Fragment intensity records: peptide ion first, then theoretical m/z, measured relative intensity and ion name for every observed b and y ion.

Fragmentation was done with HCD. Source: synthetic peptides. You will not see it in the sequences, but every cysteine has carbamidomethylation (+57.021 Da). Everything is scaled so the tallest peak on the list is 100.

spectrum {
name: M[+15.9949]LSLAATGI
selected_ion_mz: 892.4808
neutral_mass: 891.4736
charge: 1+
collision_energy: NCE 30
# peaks
pk 761.386 4 = b8
pk 704.365 6 = b7
pk 603.317 15 = b6
pk 545.329 5 = y6
pk 532.280 46 = b5
pk 461.243 17 = b4
pk 432.245 5 = y5
pk 361.208 6 = y4
pk 348.159 46 = b3
pk 290.171 12 = y3
pk 261.127 100 = b2
pk 189.123 4 = y2
pk 132.102 2 = y1
}

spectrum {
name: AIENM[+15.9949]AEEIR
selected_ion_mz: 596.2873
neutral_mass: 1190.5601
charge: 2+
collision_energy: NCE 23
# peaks
pk 1017.456 10 = b9
pk 1007.446 100 = y8
pk 904.372 5 = b8
pk 878.404 60 = y7
pk 775.329 7 = b7
pk 764.361 22 = y6
pk 646.286 6 = b6
pk 617.325 47 = y5
pk 575.249 15 = b5
pk 560.769 22 = y9++
pk 546.288 25 = y4
pk 504.227 75 = y8++
pk 439.705 15 = y7++
pk 428.214 7 = b4
pk 417.246 26 = y3
pk 382.684 5 = y6++
pk 314.171 17 = b3
pk 288.203 18 = y2
pk 185.128 53 = b2
pk 175.119 22 = y1
}

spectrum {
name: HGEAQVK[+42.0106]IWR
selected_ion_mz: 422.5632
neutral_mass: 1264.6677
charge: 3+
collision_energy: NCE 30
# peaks
pk 792.400 6 = b7
pk 743.456 28 = y5
pk 644.388 90 = y4
pk 622.294 46 = b6
pk 523.226 60 = b5
pk 474.282 100 = y3
pk 395.167 34 = b4
pk 361.198 62 = y2
pk 324.130 18 = b3
pk 322.698 9 = y4++
pk 262.117 3 = b5++
pk 237.645 2 = y3++
pk 195.088 12 = b2
pk 175.119 27 = y1
}

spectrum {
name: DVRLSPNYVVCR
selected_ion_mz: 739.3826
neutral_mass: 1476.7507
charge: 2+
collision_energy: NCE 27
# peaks
pk 1143.616 1 = b10
pk 1107.562 2 = y9
pk 1044.547 1 = b9
pk 994.477 2 = y8
pk 907.445 3 = y7
pk 681.869 100 = y11++
pk 632.335 3 = y10++
pk 473.243 1 = b8++
pk 371.204 2 = b3
pk 175.119 3 = y1
}

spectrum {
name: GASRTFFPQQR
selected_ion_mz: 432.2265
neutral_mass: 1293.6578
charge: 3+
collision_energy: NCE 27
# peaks
pk 767.383 19 = b7
pk 675.357 5 = y5
pk 620.315 31 = b6
pk 583.807 24 = y9++
pk 528.289 100 = y4
pk 473.247 3 = b5
pk 431.236 16 = y3
pk 372.199 4 = b4
pk 338.182 3 = y5++
pk 310.661 3 = b6++
pk 303.178 6 = y2
pk 264.648 38 = y4++
pk 175.119 4 = y1
pk 129.066 3 = b2
}

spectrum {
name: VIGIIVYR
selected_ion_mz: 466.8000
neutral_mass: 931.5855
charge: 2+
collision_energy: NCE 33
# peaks
pk 833.524 9 = y7
pk 720.440 100 = y6
pk 663.419 5 = y5
pk 550.335 26 = y4
pk 437.251 8 = y3
pk 383.265 3 = b4
pk 338.182 3 = y2
pk 270.181 13 = b3
pk 213.160 13 = b2
pk 175.119 14 = y1
}

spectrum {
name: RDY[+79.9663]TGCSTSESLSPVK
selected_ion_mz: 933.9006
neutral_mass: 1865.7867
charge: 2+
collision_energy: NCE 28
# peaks
pk 1720.688 14 = b15
pk 1524.567 27 = b13
pk 1437.535 13 = b12
pk 1324.451 4 = b11
pk 1237.419 20 = b10
pk 846.457 4 = y8
pk 833.265 5 = b6
pk 762.787 5 = b13++
pk 630.382 19 = y6
pk 543.350 4 = y5
pk 430.266 47 = y4
pk 343.234 100 = y3
pk 272.135 6 = b2
pk 246.181 4 = y2
pk 147.113 25 = y1
}

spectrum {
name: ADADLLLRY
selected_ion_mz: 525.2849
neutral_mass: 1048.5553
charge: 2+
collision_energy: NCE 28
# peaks
pk 978.525 19 = y8
pk 868.489 13 = b8
pk 863.499 77 = y7
pk 792.461 68 = y6
pk 712.388 2 = b7
pk 677.434 64 = y5
pk 599.304 8 = b6
pk 564.350 100 = y4
pk 486.219 19 = b5
pk 451.266 67 = y3
pk 434.748 4 = b8++
pk 432.253 1 = y7++
pk 373.135 31 = b4
pk 339.221 1 = y5++
pk 338.182 27 = y2
pk 258.108 19 = b3
pk 187.071 66 = b2
pk 182.081 22 = y1
}

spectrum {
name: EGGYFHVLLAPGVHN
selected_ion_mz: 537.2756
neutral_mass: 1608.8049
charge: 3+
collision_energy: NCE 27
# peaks
pk 1016.520 2 = b9
pk 919.536 2 = y9
pk 903.436 3 = b8
pk 820.468 4 = y8
pk 790.352 2 = b7
pk 740.888 6 = y14++
pk 712.378 4 = y13++
pk 707.383 10 = y7
pk 683.867 2 = y12++
pk 602.335 5 = y11++
pk 594.299 24 = y6
pk 528.801 3 = y10++
pk 523.262 100 = y5
pk 452.222 1 = b8++
pk 426.210 12 = y4
pk 395.680 1 = b7++
pk 369.188 2 = y3
pk 297.653 9 = y6++
pk 270.120 18 = y2
pk 262.135 71 = y5++
pk 187.071 1 = b2
pk 133.061 5 = y1
}

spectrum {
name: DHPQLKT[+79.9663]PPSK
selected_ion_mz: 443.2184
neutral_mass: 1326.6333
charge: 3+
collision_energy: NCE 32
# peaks
pk 850.443 8 = y7
pk 737.359 6 = y6
pk 719.383 12 = b6
pk 609.264 3 = y5
pk 591.289 17 = b5
pk 538.281 19 = y9++
pk 478.204 13 = b4
pk 428.250 83 = y4
pk 331.198 23 = y3
pk 253.093 100 = b2
pk 234.145 11 = y2
pk 214.629 9 = y4++
pk 147.113 14 = y1
}

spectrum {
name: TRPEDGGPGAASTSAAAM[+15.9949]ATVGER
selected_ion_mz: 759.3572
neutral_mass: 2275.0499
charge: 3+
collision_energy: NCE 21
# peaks
pk 1426.656 10 = b16
pk 1355.619 10 = b15
pk 1338.632 3 = y14
pk 1284.582 3 = b14
pk 1267.595 13 = y13
pk 1197.549 10 = b13
pk 1180.563 17 = y12
pk 1096.502 10 = b12
pk 1079.515 40 = y11
pk 1051.476 13 = b23++
pk 1009.958 7 = y22++
pk 1009.470 17 = b11
pk 992.483 47 = y10
pk 986.955 13 = b22++
pk 958.444 27 = b21++
pk 938.433 13 = b10
pk 921.446 93 = y9
pk 908.910 23 = b20++
pk 867.396 3 = b9
pk 858.386 40 = b19++
pk 850.409 100 = y8
pk 822.868 37 = b18++
pk 782.375 7 = y17++
pk 779.372 63 = y7
pk 749.350 63 = b17++
pk 713.831 97 = b16++
pk 713.321 10 = b7
pk 705.338 17 = y15++
pk 678.313 67 = b15++
pk 669.820 57 = y14++
pk 642.794 30 = b14++
pk 634.301 33 = y13++
pk 632.336 43 = y6
pk 599.278 27 = b5
pk 590.785 33 = y12++
pk 561.299 50 = y5
pk 548.755 30 = b12++
pk 540.261 20 = y11++
pk 505.239 43 = b11++
pk 496.745 13 = y10++
pk 469.720 33 = b10++
pk 461.227 20 = y9++
pk 460.251 33 = y4
pk 434.201 7 = b9++
pk 425.708 13 = y8++
pk 390.189 10 = y7++
pk 361.183 80 = y3
pk 304.162 17 = y2
pk 258.156 13 = b2
pk 175.119 20 = y1
}

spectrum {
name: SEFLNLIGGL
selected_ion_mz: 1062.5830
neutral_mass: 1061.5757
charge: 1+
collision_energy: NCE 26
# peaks
pk 931.488 2 = b9
pk 874.467 3 = b8
pk 846.508 2 = y8
pk 817.445 17 = b7
pk 704.361 100 = b6
pk 699.440 2 = y7
pk 591.277 41 = b5
pk 586.356 13 = y6
pk 477.234 21 = b4
pk 472.313 10 = y5
pk 364.150 38 = b3
pk 359.229 11 = y4
pk 246.145 6 = y3
pk 217.082 9 = b2
pk 189.123 1 = y2
}